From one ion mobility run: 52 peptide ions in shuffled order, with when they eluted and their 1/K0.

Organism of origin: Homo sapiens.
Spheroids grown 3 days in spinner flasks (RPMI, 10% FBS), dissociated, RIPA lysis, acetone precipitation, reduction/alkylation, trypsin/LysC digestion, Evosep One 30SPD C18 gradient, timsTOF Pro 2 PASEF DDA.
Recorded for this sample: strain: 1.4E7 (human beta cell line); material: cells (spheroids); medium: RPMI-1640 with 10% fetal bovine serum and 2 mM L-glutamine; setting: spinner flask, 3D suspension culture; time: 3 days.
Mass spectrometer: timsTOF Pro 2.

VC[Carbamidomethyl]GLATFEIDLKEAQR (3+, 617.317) RT 34.9 min; 1/K0 = 0.887
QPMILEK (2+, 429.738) RT 16.4 min; 1/K0 = 0.799
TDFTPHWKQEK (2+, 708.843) RT 14.2 min; 1/K0 = 0.984
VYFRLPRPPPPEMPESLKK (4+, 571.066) RT 29.0 min; 1/K0 = 0.856
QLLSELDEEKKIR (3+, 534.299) RT 20.3 min; 1/K0 = 0.814
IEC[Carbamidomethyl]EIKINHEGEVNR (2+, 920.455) RT 13.3 min; 1/K0 = 1.088
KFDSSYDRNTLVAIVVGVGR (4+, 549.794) RT 37.0 min; 1/K0 = 0.831
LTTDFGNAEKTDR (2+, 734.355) RT 13.0 min; 1/K0 = 0.981
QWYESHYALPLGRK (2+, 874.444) RT 25.4 min; 1/K0 = 1.098
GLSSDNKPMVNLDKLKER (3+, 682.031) RT 19.6 min; 1/K0 = 0.914
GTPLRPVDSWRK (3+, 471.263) RT 14.9 min; 1/K0 = 0.759
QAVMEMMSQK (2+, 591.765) RT 19.9 min; 1/K0 = 0.876
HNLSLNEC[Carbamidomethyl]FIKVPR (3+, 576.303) RT 27.6 min; 1/K0 = 0.878
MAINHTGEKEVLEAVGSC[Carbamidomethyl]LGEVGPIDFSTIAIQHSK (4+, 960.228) RT 40.7 min; 1/K0 = 1.156
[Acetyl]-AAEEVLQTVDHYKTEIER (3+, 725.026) RT 41.6 min; 1/K0 = 0.902
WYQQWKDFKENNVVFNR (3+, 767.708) RT 30.2 min; 1/K0 = 0.939
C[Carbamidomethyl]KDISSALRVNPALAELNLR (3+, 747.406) RT 33.7 min; 1/K0 = 0.918
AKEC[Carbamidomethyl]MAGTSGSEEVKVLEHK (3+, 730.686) RT 14.3 min; 1/K0 = 0.954
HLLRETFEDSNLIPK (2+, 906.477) RT 27.1 min; 1/K0 = 1.124
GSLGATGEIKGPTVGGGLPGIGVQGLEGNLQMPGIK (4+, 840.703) RT 39.1 min; 1/K0 = 1.099
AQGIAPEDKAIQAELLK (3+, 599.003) RT 28.8 min; 1/K0 = 0.856
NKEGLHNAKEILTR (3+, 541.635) RT 10.5 min; 1/K0 = 0.824
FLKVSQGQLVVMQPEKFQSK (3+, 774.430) RT 28.9 min; 1/K0 = 1.012
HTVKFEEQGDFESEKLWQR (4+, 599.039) RT 23.9 min; 1/K0 = 0.868
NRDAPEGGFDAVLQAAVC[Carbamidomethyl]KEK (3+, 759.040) RT 32.4 min; 1/K0 = 1.015
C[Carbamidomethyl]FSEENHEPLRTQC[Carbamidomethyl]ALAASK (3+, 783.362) RT 15.6 min; 1/K0 = 0.936
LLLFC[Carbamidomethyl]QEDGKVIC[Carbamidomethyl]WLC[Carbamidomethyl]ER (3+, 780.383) RT 40.5 min; 1/K0 = 1.009
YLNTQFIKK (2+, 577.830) RT 17.6 min; 1/K0 = 0.895
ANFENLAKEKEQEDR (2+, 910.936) RT 13.9 min; 1/K0 = 1.081
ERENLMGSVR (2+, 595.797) RT 12.3 min; 1/K0 = 0.905
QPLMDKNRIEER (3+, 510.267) RT 10.8 min; 1/K0 = 0.765
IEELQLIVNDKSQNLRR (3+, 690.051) RT 27.4 min; 1/K0 = 0.917
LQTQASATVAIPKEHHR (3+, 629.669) RT 11.0 min; 1/K0 = 0.887
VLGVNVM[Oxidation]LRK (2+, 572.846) RT 21.1 min; 1/K0 = 0.921
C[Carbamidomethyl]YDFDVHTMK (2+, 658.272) RT 20.3 min; 1/K0 = 0.974
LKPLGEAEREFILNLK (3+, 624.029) RT 34.8 min; 1/K0 = 0.893
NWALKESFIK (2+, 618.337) RT 28.2 min; 1/K0 = 0.945
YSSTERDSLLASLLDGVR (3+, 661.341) RT 41.3 min; 1/K0 = 0.926
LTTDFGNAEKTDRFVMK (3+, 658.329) RT 22.7 min; 1/K0 = 0.893
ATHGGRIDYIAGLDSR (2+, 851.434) RT 19.8 min; 1/K0 = 1.062
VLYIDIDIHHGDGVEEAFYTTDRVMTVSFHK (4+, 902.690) RT 39.1 min; 1/K0 = 1.074
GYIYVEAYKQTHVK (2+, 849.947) RT 19.0 min; 1/K0 = 1.125
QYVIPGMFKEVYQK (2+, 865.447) RT 32.9 min; 1/K0 = 1.125
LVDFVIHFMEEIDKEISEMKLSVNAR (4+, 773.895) RT 42.4 min; 1/K0 = 0.974
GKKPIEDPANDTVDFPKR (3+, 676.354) RT 14.5 min; 1/K0 = 0.894
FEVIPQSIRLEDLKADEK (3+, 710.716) RT 32.0 min; 1/K0 = 0.949
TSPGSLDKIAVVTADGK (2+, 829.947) RT 23.5 min; 1/K0 = 1.075
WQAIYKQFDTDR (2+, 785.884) RT 25.2 min; 1/K0 = 1.040
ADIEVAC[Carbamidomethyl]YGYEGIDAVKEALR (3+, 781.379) RT 38.7 min; 1/K0 = 1.019
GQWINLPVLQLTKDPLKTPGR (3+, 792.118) RT 39.6 min; 1/K0 = 1.023
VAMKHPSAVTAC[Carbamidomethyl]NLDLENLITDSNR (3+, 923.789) RT 33.3 min; 1/K0 = 1.041
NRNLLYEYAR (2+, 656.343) RT 21.2 min; 1/K0 = 0.960